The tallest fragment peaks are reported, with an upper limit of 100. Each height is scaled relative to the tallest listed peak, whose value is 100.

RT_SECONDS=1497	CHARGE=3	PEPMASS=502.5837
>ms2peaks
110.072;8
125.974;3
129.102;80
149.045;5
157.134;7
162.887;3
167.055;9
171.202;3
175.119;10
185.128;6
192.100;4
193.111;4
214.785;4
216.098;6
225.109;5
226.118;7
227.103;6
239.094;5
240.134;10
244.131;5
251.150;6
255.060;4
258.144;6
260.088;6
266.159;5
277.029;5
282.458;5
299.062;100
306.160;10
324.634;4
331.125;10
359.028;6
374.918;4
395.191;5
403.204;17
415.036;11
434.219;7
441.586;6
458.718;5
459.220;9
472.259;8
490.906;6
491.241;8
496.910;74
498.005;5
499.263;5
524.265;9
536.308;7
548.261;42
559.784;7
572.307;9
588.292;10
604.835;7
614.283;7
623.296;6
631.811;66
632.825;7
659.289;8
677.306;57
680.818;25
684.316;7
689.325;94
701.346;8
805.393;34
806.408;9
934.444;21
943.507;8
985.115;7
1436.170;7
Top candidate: KN(+0.98)SGALEKENQMR (0.99)
Chemical formula: C60H104N20O23S
Explained intensity: 61%
Measured neutral mass: 1504.729 Da
Residues whose order the peaks leave open: none
Peaks accounted for:
  157.134 internal-AL-CO
  175.119 y1
  185.128 internal-AL
  216.098 internal-SGA
  226.118 b2-H2O
  227.103 b2-NH3
  240.134 internal-EK-H2O
  244.131 b2
  258.144 internal-EK
  260.088 internal-N(+0.98)SG
  306.160 y2
  331.125 internal-N(+0.98)SGA
  403.204 y6++
  434.219 y3
  458.718 y7-H2O++
  459.220 b5
  496.910 parent-NH3+++
  524.265 y8++
  548.261 y4
  559.784 y9++
  572.307 b6
  588.292 y10++
  623.296 y11-NH3++
  631.811 y11++
  659.289 y5-H2O
  677.306 y5
  680.818 y12-NH3++
  684.316 b7-NH3
  689.325 y12++
  701.346 b7
  805.393 y6
  934.444 y7

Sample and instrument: The sample was prepared from Homo sapiens. Proteolysis was carried out with trypsin. Fragmentation method: HCD.